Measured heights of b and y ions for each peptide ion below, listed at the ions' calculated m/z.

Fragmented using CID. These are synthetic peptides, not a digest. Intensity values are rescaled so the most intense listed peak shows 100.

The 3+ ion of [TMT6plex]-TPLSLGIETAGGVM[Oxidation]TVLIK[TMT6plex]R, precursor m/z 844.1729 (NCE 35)
331.218/25 b1|628.387/25 b4|741.471/25 b5|745.950/25 y12++|
758.545/12 y4|798.492/25 b6|810.471/25 y13++|895.524/25 y15++|
911.576/12 b7|995.582/25 y17++|1040.619/12 b8|1100.651/100 y19++|
1178.700/12 b19++

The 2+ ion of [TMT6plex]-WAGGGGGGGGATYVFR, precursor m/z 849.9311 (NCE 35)
322.187/3 y2|416.250/47 b1|421.256/5 y3|435.727/2 y8++|
487.287/32 b2|544.308/16 b3|549.770/13 y12++|584.319/7 y4|
601.330/15 b4|642.310/1 y15++|658.351/14 b5|685.367/7 y5|
715.372/13 b6|756.404/4 y6|772.394/15 b7|813.425/9 y7|
829.415/22 b8|870.447/6 y8|886.437/11 b9|927.468/11 y9|
943.458/13 b10|984.490/13 y10|1014.495/16 b11|1041.511/16 y11|
1098.533/27 y12|1115.543/19 b12|1155.554/24 y13|1212.576/85 y14|
1278.606/17 b13|1283.613/100 y15|1377.675/18 b14|1524.743/16 b15

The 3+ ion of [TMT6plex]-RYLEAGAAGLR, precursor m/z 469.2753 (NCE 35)
173.116/2 y3++|175.119/21 y1|193.639/7 b1++|244.153/1 y5++|
272.664/1 y6++|275.171/6 b2++|288.203/2 y2|308.182/1 y7++|
331.713/6 b3++|345.224/16 y3|386.271/3 b1|396.234/51 b4++|
416.262/29 y4|431.753/14 b5++|460.264/15 b6++|487.299/14 y5|
495.782/30 b7++|531.301/36 b8++|544.320/47 y6|549.335/1 b2|
559.811/100 b9++|615.357/56 y7|616.353/45 b10++|662.419/1 b3|
744.400/9 y8|791.461/3 b4|857.484/4 y9|862.498/1 b5|
919.520/2 b6|990.557/2 b7|1020.547/2 y10|1118.616/8 b9

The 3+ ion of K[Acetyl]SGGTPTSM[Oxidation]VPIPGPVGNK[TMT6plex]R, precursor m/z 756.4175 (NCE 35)
258.145/1 b2|315.166/2 b3|372.188/2 b4|450.285/1 y6++|
473.235/8 b5|478.796/2 y7++|527.322/28 y8++|532.377/2 y2|
551.266/1 b11++|570.288/2 b6|607.808/1 b12++|632.390/35 y10++|
646.420/2 y3|656.334/1 b13++|671.336/5 b7|681.925/6 y11++|
684.845/3 b14++|703.441/4 y4|733.371/5 b15++|782.906/2 b16++|
798.958/10 y13++|802.510/1 y5|849.482/6 y14++|868.438/2 b18++|
898.009/100 y15++|899.562/24 y6|905.403/1 b9|948.532/9 y16++|
956.584/9 y7|977.043/6 y17++|1004.472/3 b10|1005.554/21 y18++|
1047.067/5 b19++|1049.070/4 y19++|1053.637/5 y8|1214.609/2 b12|
1263.773/2 y10

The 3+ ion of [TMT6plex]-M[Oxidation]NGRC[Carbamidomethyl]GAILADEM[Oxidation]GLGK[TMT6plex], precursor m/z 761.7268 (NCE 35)
376.276/11 y1|433.297/33 y2|603.403/33 y4|609.818/11 b9++|
645.336/11 b10++|702.850/100 b11++|704.371/33 b4|879.481/33 y6|
925.942/11 b15++|1065.545/11 y8

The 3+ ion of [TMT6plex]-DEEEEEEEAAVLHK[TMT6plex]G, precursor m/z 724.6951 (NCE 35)
285.682/15 y3++|342.224/6 y4++|345.197/20 b1|391.758/5 y5++|
427.276/6 y6++|433.297/44 y2|462.795/8 y7++|474.240/8 b2|
527.316/6 y8++|570.356/100 y3|591.838/9 y9++|603.282/18 b3|
656.359/11 y10++|683.440/74 y4|732.325/20 b4|782.509/26 y5|
785.402/5 y12++|849.923/3 y13++|853.546/18 y6|861.368/41 b5|
870.394/24 b13++|914.444/23 y14++|924.583/6 y7|990.410/41 b6|
1053.625/2 y8|1119.453/17 b7|1248.495/9 b8|1319.532/8 b9|
1390.570/15 b10|1489.638/8 b11|1602.722/6 b12